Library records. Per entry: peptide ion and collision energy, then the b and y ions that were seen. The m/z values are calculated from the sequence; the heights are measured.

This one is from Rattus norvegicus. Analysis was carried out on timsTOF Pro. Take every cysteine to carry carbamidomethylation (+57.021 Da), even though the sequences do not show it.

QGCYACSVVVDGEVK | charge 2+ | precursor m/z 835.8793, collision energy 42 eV
346.12 34 b3+, 432.25 54 y4+, 509.18 48 b4+, 547.27 42 y5+
580.22 36 b5+, 646.34 29 y6+, 745.41 61 y7+, 844.48 100 y8+
926.35 50 b8+, 931.51 61 y9+, 1025.42 29 b9+, 1091.54 59 y10+
1162.58 22 y11+

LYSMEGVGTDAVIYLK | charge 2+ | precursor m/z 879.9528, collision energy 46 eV
260.20 64 y2+, 277.15 79 b2+, 364.19 72 b3+, 423.26 84 y3+
536.34 25 y4+, 624.27 100 b5+, 635.41 83 y5+, 681.29 31 b6+
706.45 70 y6+, 780.36 88 b7+, 821.48 40 y7+, 922.52 40 y8+
938.43 25 b9+, 979.55 67 y9+, 1078.61 34 y10+, 1124.49 54 b11+
1135.64 65 y11+, 1264.68 67 y12+, 1482.75 36 y14+

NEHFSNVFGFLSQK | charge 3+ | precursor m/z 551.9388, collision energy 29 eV
275.17 74 y2+, 362.20 47 y3+, 475.29 100 y4+, 528.22 81 b4+
590.26 98 b10++, 615.25 86 b5+, 622.36 51 y5+, 679.38 94 y6+
729.30 90 b6+, 826.45 39 y7+, 828.36 47 b7+, 1032.45 45 b9+

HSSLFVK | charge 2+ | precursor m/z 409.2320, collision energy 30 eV
225.10 74 b2+, 312.13 61 b3+, 425.21 50 b4+, 572.28 44 b5+
671.35 31 b6+, 680.40 100 y6+

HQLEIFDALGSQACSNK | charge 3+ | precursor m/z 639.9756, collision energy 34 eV
266.12 5 b2+, 348.19 6 y3+, 379.21 39 b3+, 384.71 59 b6++
442.22 22 b7++, 482.73 100 y9++, 508.22 13 y4+, 508.25 46 b4+
534.28 55 b9++, 579.26 46 y5+, 621.34 84 b5+, 649.30 25 y12++
707.31 54 y6+, 768.40 71 b6+, 770.36 30 y14++, 794.35 48 y7+
851.37 49 y8+, 883.43 60 b7+, 954.47 54 b8+, 964.45 37 y9+
1035.49 31 y10+, 1124.57 21 b10+, 1150.52 14 y11+

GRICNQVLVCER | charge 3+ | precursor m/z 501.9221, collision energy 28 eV
301.15 53 b5++, 327.21 61 b3+, 365.18 100 b6++, 464.19 72 y3+
487.24 76 b4+, 563.26 82 y4+, 601.29 63 b5+, 676.34 86 y5+
729.35 83 b6+, 775.41 58 y6+, 828.41 18 b7+, 903.47 27 y7+
941.50 46 b8+, 1040.57 9 b9+

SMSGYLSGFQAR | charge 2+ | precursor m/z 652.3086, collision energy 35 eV
306.11 47 b3+, 363.13 53 b4+, 374.21 40 y3+, 521.28 48 y4+
526.20 25 b5+, 578.30 85 y5+, 639.28 15 b6+, 665.34 100 y6+
726.31 18 b7+, 778.42 56 y7+, 941.48 35 y8+, 998.51 38 y9+
1058.46 14 b10+, 1085.54 25 y10+

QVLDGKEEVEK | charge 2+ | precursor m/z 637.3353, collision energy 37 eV
456.25 47 b4+, 504.27 100 y4+, 633.31 50 y5+, 761.40 45 y6+
818.43 51 y7+, 899.45 37 b8+, 933.45 23 y8+, 1046.54 61 y9+

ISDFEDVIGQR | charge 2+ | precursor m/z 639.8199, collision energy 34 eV
316.15 43 b3+, 360.20 54 y3+, 473.28 34 y4+, 572.35 100 y5+
592.26 21 b5+, 687.38 27 y6+, 707.29 77 b6+, 806.36 26 b7+
816.42 47 y7+, 963.49 61 y8+, 1078.52 51 y9+, 1165.55 41 y10+

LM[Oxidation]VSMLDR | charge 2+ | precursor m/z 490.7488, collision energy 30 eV
360.20 70 b3+, 403.23 34 y3+, 534.27 100 y4+, 621.30 45 y5+
720.37 91 y6+, 867.41 53 y7+

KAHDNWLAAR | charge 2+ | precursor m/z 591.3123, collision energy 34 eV
337.20 7 b3+, 430.28 100 y4+, 616.36 47 y5+, 730.40 30 y6+
845.43 32 y7+, 865.43 25 b7+, 982.49 57 y8+, 1053.52 37 y9+